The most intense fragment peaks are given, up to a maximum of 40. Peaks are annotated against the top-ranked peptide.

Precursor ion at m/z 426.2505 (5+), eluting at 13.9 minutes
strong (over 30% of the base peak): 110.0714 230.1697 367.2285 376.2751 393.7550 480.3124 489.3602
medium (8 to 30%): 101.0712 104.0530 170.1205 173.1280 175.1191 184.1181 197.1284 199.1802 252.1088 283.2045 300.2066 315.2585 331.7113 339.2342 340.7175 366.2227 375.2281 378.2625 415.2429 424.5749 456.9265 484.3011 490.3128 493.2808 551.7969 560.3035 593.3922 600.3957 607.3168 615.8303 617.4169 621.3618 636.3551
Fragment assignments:
mz,ion
376.28,y1
489.36,y2
617.42,y3
367.23,b1
184.12,b1^2
480.31,b2
593.39,b3
340.72,b4^2
600.40,y3-17
551.80,y7-17^2
615.83,y8-17^2
331.71,b4-18^2
375.23,b5-18^2
339.23,a1
252.11,int NH
101.07,imm. Q
110.07,imm. H
230.17,intact tag
Putative peptide: (+229.16)-HLISSLQNHNHQLK(+229.16)
Confidence: 99%
Other possibilities: none
Precursor mass error: +2.2 ppm
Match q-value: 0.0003
Protein: E3 ubiquitin-protein ligase BRE1A (RNF20, Q5ZLS3)
Residues: 478-491
Neutral mass: 2126.216 Da

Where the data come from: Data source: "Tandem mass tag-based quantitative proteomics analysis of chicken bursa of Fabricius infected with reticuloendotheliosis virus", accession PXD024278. The sample was sourced from Gallus gallus. The sample: strain: specific-pathogen-free chicken; material: bursa of Fabricius; fraction: 8. Digested with trypsin. The fragmentation method was HCD, and the measurements were made on Q Exactive Plus.